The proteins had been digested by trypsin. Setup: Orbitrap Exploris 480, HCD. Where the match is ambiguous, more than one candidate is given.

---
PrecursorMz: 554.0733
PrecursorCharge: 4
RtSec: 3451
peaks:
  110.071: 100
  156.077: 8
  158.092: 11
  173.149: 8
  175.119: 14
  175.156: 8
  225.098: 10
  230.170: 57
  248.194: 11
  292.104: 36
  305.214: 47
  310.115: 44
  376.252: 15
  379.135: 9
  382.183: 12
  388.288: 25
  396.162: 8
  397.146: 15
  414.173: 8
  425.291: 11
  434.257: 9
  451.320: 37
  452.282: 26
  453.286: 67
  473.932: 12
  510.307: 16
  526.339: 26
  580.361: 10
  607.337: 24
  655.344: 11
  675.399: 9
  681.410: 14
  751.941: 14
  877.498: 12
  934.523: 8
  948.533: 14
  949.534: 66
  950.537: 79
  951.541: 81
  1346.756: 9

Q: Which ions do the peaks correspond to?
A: y1 +K(+304.21) (451.32); y2 +E (580.36); y3 +T (681.41); b3 +(+304.21)-SSQ (607.34); b7 3+ (473.93); H immonium (110.07); cleaved tag (305.21)

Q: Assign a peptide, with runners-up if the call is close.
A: (+304.21)-SSQHK(+304.21)QDLTEK(+304.21)
Confidence in the match: 0.99